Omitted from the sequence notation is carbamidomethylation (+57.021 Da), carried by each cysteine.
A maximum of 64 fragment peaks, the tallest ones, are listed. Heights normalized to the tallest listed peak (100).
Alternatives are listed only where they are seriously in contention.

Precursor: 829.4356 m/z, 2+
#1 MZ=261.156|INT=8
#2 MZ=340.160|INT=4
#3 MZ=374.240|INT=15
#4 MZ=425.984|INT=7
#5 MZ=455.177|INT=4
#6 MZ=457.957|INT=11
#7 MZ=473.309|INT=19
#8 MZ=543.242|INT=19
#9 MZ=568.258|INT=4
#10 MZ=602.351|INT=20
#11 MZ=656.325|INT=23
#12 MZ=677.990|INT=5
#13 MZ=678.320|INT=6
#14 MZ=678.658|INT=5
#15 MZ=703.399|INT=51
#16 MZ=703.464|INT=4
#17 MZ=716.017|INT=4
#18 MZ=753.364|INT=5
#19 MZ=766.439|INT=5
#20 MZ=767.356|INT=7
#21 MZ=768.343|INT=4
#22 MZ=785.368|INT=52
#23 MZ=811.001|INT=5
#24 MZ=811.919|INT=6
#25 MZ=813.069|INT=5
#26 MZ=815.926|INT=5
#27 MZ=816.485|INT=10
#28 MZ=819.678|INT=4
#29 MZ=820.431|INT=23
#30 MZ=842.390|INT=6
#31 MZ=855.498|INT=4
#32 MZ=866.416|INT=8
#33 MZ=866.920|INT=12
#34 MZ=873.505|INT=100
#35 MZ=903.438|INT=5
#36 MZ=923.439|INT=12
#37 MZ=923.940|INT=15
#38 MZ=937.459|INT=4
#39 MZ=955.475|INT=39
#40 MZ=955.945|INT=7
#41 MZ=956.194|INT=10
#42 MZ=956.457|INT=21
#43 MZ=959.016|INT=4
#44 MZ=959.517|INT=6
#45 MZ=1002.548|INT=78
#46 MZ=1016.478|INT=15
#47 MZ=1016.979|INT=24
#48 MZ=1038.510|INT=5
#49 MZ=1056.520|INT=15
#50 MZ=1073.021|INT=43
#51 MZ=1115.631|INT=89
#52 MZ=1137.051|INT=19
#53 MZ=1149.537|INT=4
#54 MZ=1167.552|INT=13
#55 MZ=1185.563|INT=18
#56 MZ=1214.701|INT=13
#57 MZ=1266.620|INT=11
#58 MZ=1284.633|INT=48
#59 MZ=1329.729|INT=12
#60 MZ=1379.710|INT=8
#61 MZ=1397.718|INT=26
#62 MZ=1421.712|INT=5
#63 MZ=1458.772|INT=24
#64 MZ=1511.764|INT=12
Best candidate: AQEDVLEGLTEVLNK, probability 99%
Calculated monoisotopic mass: 1656.8570 Da
Intensity explained: 72%
Cleavages seen: 13 of 14
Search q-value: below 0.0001
Protein's organism: Staphylococcus aureus
Observed mass: 1656.857 Da
Stretches of unproven order: A1-Q2
Peak labels: 261.156 (y2) | 374.240 (y3) | 473.309 (y4) | 543.242 (b5) | 602.351 (y5) | 656.325 (b6) | 703.399 (y6) | 767.356 (b7-H2O) | 768.343 (b7-NH3) | 785.368 (b7) | 816.485 (y7) | 820.431 (parent-H2O^2+) | 842.390 (b8) | 855.498 (y8-H2O) | 873.505 (y8) | 937.459 (b9-H2O) | 955.475 (b9) | 1002.548 (y9) | 1038.510 (b10-H2O) | 1056.520 (b10) | 1115.631 (y10) | 1167.552 (b11-H2O) | 1185.563 (b11) | 1214.701 (y11) | 1266.620 (b12-H2O) | 1284.633 (b12) | 1329.729 (y12) | 1379.710 (b13-H2O) | 1397.718 (b13) | 1458.772 (y13) | 1511.764 (b14)

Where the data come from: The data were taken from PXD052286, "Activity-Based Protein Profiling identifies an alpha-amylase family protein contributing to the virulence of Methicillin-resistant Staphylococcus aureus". The sample was sourced from Staphylococcus aureus. Sample conditions: strain: USA300 JE2; material: cells; medium: tryptic soy agar with 100 mM MgCl2; time: 24 h growth; extract: streptavidin enrichment of probe-labelled proteins. The protease here was trypsin. Instrument = LTQ Orbitrap; fragmentation = CID.